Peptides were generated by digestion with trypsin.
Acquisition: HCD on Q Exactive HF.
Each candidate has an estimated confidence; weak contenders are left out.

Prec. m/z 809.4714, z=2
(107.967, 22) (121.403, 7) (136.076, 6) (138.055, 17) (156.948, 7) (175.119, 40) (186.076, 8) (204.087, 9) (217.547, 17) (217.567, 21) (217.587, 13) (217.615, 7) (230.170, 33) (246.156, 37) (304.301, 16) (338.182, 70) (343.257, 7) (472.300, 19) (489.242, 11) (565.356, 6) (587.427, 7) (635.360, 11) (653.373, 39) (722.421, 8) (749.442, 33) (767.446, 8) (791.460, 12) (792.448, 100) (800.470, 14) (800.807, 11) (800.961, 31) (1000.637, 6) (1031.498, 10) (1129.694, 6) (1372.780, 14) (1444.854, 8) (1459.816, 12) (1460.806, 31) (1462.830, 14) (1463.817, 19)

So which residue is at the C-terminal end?
It is arginine (R).

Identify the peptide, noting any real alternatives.
* [TMT6plex]-K[TMT6plex]VSNLENEAR 98%

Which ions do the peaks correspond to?
ion	m/z
y1	175.119
y2	246.156
y4	489.242
y9	1031.498
b1	587.427
b5	1000.637
b6	1129.694
b6^2	565.356
b8	1372.780
b9^2	722.421
p-H2O^2	800.470
p-NH3^2	800.961
whole tag	230.170